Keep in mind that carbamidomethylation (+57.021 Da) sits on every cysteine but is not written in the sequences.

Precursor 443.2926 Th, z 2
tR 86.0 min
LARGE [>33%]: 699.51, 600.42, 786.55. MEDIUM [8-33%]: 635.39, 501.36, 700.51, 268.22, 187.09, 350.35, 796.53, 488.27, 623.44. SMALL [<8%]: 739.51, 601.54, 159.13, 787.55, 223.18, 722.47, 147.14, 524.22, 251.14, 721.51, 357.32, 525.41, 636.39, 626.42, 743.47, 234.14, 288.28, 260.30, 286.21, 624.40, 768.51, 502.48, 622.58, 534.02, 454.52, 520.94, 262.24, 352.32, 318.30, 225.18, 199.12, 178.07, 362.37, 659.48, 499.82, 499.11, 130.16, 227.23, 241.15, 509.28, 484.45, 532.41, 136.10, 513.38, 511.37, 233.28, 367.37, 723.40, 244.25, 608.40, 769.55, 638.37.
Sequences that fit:
* VSVVQIIK (99%)
Modified residues: none | Elemental formula: C41H76N10O11 | Theoretical neutral mass: 884.5695 Da | Order taken from the database: Q5-I6
Matched peaks: 147.14 y(1); 260.30 y(2); 501.36 y(4); 600.42 y(5); 699.51 y(6); 350.35 y(6)++; 786.55 y(7); 187.09 b(2); 286.21 b(3); 626.42 b(6); 739.51 b(7); 130.16 y(1)-NH3; 768.51 y(7)-H2O; 268.22 b(3)-H2O; 608.40 b(6)-H2O; 721.51 b(7)-H2O; 722.47 b(7)-NH3; 159.13 a(2); 502.48 y(4) isotope; 601.54 y(5) isotope; 700.51 y(6) isotope; 723.40 b(7)-NH3 isotope; 787.55 y(7) isotope

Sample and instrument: Protein digestion was performed with trypsin. Spectra were acquired by CID fragmentation. Fragments were measured at unit resolution, so match them within 0.5 m/z.